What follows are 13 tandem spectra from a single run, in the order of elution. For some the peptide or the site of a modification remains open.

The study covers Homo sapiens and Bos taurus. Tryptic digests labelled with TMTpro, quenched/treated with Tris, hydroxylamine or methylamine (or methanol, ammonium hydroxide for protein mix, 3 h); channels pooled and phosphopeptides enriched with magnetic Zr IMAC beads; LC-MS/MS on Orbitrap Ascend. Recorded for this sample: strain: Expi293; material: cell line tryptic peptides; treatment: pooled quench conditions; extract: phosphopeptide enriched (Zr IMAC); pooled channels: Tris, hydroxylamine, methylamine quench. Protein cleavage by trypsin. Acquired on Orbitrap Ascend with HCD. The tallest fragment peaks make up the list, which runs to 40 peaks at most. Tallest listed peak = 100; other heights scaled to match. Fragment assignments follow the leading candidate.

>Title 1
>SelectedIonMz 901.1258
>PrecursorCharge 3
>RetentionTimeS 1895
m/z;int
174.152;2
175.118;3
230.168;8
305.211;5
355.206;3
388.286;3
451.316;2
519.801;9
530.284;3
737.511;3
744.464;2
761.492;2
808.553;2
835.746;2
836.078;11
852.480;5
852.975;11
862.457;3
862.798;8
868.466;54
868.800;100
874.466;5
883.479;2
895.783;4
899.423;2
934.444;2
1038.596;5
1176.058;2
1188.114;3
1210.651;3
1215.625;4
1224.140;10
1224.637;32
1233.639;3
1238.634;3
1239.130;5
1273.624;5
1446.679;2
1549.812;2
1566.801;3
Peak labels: intact tag (305.211); y1 (451.316); y6(2+) (519.801); b1 (737.511); y4-17 (744.464); y4 (761.492); b2 (808.553); p-98(3+) (868.466); p-98(3+) 13C (868.800); y6 (1038.596); y8 (1210.651)
ID: (tmtpro)-K(tmtpro)AS(ph)GSENEGDYNPGRK(tmtpro) (0.50) or (tmtpro)-K(tmtpro)ASGS(ph)ENEGDYNPGRK(tmtpro) (0.35)
The site of the modification is ambiguous.

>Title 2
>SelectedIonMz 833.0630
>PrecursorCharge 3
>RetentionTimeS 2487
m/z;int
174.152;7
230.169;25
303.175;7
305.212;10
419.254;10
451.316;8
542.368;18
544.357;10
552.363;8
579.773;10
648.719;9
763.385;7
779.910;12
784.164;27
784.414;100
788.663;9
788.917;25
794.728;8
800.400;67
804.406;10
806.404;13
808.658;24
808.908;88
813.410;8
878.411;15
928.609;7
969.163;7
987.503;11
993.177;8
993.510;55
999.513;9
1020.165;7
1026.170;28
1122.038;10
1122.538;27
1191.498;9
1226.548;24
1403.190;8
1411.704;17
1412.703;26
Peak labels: y2 (303.175); intact tag (305.212); b7(2+) (579.773); p-98(3+) (800.400); b12-98(2+) (808.908); y10 (1226.548)
ID: (tmtpro)-S(ph)TRSVENLPEC(cam)GITHEQR (0.30) or (tmtpro)-STRS(ph)VENLPEC(cam)GITHEQR (0.20) or (tmtpro)-ST(ph)RSVENLPEC(cam)GITHEQR (0.10)
The site of the modification is ambiguous.

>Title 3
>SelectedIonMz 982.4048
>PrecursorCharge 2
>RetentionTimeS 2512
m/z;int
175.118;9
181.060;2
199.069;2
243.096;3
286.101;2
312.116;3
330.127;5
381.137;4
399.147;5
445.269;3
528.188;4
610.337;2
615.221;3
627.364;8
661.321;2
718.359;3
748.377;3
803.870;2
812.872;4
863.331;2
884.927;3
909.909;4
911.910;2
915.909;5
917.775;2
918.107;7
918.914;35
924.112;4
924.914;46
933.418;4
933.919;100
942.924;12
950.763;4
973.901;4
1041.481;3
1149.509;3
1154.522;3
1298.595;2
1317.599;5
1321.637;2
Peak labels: y1 (175.118); b2 (243.096); b3-18 (312.116); b3 (330.127); b4-98 (399.147); b5-98 (528.188); y5-17 (610.337); b6-98 (615.221); y5 (627.364); y12-17(2+) (661.321); b8-98 (863.331); p-98(2+) (933.418); p-17(2+) (973.901); y12-17 (1321.637)
ID: (ac)-AESS(ph)ESFTMASSPAQRR (0.50) or (ac)-AESSESFTMASS(ph)PAQRR (0.30) or (ac)-AES(ph)SESFTMASSPAQRR (0.05)
The site of the modification is ambiguous.

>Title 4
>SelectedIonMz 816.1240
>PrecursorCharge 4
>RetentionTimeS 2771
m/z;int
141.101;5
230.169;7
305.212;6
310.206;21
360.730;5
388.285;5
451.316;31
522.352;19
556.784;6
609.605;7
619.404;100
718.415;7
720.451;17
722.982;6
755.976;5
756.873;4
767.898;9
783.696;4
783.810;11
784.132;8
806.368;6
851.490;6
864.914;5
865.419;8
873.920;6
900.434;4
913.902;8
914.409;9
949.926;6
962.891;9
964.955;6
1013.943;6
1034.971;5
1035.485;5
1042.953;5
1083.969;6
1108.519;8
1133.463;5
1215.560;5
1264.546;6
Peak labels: intact tag (305.212); y3(2+) (310.206); y4(2+) (360.730); y1 (451.316); y2 (522.352); b6(2+) (556.784); y3 (619.404); y4 (720.451); y5 (851.490); b13-98(2+) (913.902); b13-98(2+) 13C (914.409); b13(2+) (962.891); b15-98(2+) (1013.943)
ID: (tmtpro)-RRAS(ph)WAS(ph)ENGETDAEGTQMTPAK(tmtpro) (0.65) or (tmtpro)-RRAS(ph)WASENGET(ph)DAEGTQMTPAK(tmtpro) (0.15)
The site of the modification is ambiguous.

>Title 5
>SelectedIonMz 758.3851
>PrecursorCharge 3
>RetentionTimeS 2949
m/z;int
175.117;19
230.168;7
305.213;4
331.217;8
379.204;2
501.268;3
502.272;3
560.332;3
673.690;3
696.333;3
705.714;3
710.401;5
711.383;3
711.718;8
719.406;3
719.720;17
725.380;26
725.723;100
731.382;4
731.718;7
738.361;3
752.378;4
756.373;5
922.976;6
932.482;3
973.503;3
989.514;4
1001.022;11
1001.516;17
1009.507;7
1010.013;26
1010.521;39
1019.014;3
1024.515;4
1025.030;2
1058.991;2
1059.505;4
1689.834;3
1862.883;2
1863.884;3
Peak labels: y1 (175.117); intact tag (305.213); y2 (331.217); b3-98 (560.332); b9-98(2+) (710.401); p-98(3+) (725.723); y5-18 (738.361); p-18(3+) (752.378); y5 (756.373); b12-98(2+) (922.976); b13-98(2+) (1001.022); b13-98(2+) 13C (1001.516)
ID: (tmtpro)-S(ph)VSGK(tmtpro)TPGDFYDRR (0.45) or (tmtpro)-SVS(ph)GK(tmtpro)TPGDFYDRR (0.25) or (tmtpro)-SVSGK(tmtpro)T(ph)PGDFYDRR (0.20)
The site of the modification is ambiguous.

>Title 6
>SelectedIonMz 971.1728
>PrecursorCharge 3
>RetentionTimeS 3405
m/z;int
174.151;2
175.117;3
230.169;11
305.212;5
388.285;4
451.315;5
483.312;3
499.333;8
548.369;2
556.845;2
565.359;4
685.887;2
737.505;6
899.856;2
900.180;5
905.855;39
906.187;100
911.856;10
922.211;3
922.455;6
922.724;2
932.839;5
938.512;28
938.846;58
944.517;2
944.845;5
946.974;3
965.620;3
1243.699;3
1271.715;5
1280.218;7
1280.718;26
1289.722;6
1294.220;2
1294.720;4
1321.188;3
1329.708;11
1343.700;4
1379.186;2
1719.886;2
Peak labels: intact tag (305.212); y1 (451.315); b3(2+) (483.312); y4(2+) (499.333); y5(2+) (556.845); y3 (565.359); y7(2+) (685.887); b1 (737.505); p-98(3+) (938.512); p-98(3+) 13C (938.846); b3 (965.620)
ID: (tmtpro)-K(tmtpro)VELS(ph)ES(ph)EEDK(tmtpro)GGK(tmtpro) (0.90)
Precursor error: -5.8 ppm | Bond coverage: 7 of 13

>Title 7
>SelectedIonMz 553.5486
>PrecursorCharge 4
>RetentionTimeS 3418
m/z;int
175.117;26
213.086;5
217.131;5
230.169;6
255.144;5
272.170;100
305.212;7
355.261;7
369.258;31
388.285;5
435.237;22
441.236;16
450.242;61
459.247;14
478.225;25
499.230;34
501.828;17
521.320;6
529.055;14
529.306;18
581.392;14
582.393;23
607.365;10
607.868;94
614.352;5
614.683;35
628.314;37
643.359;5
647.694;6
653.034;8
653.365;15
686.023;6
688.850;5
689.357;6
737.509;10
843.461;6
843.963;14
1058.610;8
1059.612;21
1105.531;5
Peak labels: y1 (175.117); int(PD) (213.086); y2-17 (255.144); y2 (272.170); intact tag (305.212); b1(2+) (369.258); y8-98(2+) (450.242); int(PPAPD) (478.225); y8(2+) (499.230); b4(2+) (501.828); p-98(4+) (529.055); p-98(4+) 13C (529.306); b6(2+) (607.868); y13-98(2+) (688.850); y13-98(2+) 13C (689.357); b1 (737.509)
ID: (tmtpro)-K(tmtpro)PPAPDPFARSS(ph)PR (0.80) or (tmtpro)-K(tmtpro)PPAPDPFARS(ph)SPR (0.10)
The site of the modification is ambiguous.

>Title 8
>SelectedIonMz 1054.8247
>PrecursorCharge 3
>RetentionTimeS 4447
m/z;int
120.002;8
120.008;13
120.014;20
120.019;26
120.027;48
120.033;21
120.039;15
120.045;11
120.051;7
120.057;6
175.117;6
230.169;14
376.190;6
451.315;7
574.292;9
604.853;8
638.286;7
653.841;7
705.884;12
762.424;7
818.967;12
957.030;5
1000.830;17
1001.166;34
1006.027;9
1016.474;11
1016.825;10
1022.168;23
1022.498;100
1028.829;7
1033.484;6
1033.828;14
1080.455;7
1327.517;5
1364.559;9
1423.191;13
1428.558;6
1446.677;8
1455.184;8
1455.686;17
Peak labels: y1 (175.117); y6-64 (574.292); b6-98(2+) (604.853); y6 (638.286); b6(2+) (653.841); b8-98(2+) (705.884); b9-98(2+) (762.424); b10-98(2+) (818.967); p-98(3+) (1022.168); b13-17(2+) (1033.484); y10 (1080.455); y12 (1327.517); y13-64 (1364.559); y13 (1428.558)
ID: (tmtpro)-S(ph)LSK(tmtpro)SDSDLLTC(cam)SPTEDATM(ox)GSR (0.40) or (tmtpro)-SLS(ph)K(tmtpro)SDSDLLTC(cam)SPTEDATM(ox)GSR (0.25) or (tmtpro)-SLSK(tmtpro)S(ph)DSDLLTC(cam)SPTEDATM(ox)GSR (0.25)
The site of the modification is ambiguous.

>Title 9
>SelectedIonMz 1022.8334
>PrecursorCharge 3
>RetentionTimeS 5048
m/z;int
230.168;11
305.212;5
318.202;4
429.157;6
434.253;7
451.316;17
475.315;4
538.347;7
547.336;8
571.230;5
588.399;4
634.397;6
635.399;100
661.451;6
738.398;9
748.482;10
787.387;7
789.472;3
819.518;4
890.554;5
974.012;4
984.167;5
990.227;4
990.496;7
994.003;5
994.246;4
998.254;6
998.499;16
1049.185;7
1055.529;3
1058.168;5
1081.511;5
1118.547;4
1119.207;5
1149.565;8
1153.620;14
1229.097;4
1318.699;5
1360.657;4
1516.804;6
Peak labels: intact tag (305.212); b1 (434.253); y1 (451.316); b2 (547.336); y3 (661.451); b7 (1149.565); b9 (1360.657)
ID: (tmtpro)-EIPFNEDPNPNTHSSGPST(ph)PLK(tmtpro) (0.30) or (tmtpro)-EIPFNEDPNPNTHSS(ph)GPSTPLK(tmtpro) (0.20) or (tmtpro)-EIPFNEDPNPNTHS(ph)SGPSTPLK(tmtpro) (0.20) or (tmtpro)-EIPFNEDPNPNTHSSGPS(ph)TPLK(tmtpro) (0.15)
The site of the modification is ambiguous.

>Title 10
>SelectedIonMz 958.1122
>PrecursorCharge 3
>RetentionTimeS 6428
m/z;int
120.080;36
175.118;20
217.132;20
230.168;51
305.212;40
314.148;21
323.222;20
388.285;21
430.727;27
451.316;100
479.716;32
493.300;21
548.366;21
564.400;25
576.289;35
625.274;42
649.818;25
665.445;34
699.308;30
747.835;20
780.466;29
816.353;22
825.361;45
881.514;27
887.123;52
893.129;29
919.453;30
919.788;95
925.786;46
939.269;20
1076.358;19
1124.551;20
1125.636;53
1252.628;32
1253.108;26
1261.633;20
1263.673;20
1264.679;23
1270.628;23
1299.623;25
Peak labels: immonium F (120.080); intact tag (305.212); b5-98(2+) (430.727); y1 (451.316); b5(2+) (479.716); y2 (564.400); b7-98(2+) (576.289); b7(2+) (625.274); b8-98(2+) (649.818); y3 (665.445); y4 (780.466); b11-98(2+) (825.361); y5 (881.514); y7 (1125.636)
ID: (tmtpro)-QRSS(ph)DYQFPSS(ph)PFTDTLK(tmtpro) (0.60) or (tmtpro)-QRS(ph)SDYQFPSS(ph)PFTDTLK(tmtpro) (0.25) or (tmtpro)-QRSS(ph)DYQFPS(ph)SPFTDTLK(tmtpro) (0.05)
The site of the modification is ambiguous.

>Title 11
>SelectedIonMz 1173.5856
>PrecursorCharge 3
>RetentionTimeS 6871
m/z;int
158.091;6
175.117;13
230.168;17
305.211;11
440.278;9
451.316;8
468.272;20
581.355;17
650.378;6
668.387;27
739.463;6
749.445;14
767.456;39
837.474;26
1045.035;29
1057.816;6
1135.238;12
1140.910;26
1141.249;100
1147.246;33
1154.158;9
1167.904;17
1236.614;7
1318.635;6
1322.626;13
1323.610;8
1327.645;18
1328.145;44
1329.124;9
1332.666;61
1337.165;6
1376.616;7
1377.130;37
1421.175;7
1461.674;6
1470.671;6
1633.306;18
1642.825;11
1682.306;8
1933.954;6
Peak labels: y1-17 (158.091); y1 (175.117); intact tag (305.211); a1 (440.278); b1 (468.272); b2 (581.355); b3-18 (650.378); b3 (668.387); a4 (739.463); b4-18 (749.445); b4 (767.456); y7 (837.474); b17-98(2+) (1045.035); p-98(3+) (1140.910); p-98(3+) 13C (1141.249); p-17(3+) (1167.904); y25-98(2+) (1327.645); y25-98(2+) 13C (1328.145); y12 (1332.666)
ID: (tmtpro)-YLSVPPSPNISTSESRS(ph)PPEGDTTLFLSR (0.50) or (tmtpro)-YLSVPPS(ph)PNISTSESRSPPEGDTTLFLSR (0.30)
The site of the modification is ambiguous.

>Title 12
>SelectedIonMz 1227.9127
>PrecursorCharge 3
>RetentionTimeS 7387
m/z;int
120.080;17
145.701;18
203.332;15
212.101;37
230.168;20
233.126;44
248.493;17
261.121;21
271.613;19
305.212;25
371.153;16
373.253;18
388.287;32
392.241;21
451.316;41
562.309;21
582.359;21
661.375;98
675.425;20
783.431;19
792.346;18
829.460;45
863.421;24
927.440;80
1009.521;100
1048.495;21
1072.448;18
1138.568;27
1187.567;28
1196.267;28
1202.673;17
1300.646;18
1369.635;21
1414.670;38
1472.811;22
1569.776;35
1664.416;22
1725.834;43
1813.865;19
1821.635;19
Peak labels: immonium F (120.080); int(PN) (212.101); int(PY-28) (233.126); int(PY) (261.121); intact tag (305.212); int(PDAS) (371.153); b1 (392.241); y1 (451.316); b3-98 (562.309); y2 (582.359); b4-98 (661.375); y4 (783.431); b6-98 (829.460); b6 (927.440); y6 (1009.521); y7 (1138.568); b8 (1187.567); b9-98 (1202.673); b9 (1300.646); y22-17(2+) (1369.635); y9 (1414.670); b12-18 (1569.776)
ID: (tmtpro)-STS(ph)VPAPYISVTPDASPNVFEEPESNMK(tmtpro) (0.75) or (tmtpro)-ST(ph)SVPAPYISVTPDASPNVFEEPESNMK(tmtpro) (0.15)
The site of the modification is ambiguous.

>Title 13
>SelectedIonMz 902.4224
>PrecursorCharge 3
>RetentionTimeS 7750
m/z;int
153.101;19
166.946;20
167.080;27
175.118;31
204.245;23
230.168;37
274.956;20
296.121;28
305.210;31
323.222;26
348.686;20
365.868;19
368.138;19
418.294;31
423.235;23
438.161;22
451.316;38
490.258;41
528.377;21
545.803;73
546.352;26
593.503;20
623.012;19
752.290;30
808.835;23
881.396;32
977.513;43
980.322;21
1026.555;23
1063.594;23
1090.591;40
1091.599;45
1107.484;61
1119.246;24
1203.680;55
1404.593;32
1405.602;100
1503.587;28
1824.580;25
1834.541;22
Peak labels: y1 (175.118); intact tag (305.210); b1 (418.294); y4 (490.258); b2 (546.352); y7 (881.396); b6 (977.513); b7 (1090.591); b7 13C (1091.599); y9 (1107.484); b8 (1203.680); y12-98 (1404.593)
ID: (tmtpro)-LQTTDNLLPMS(ph)PEEFDEVSR (0.90)
Precursor error: -6.4 ppm | Bond coverage: 9 of 19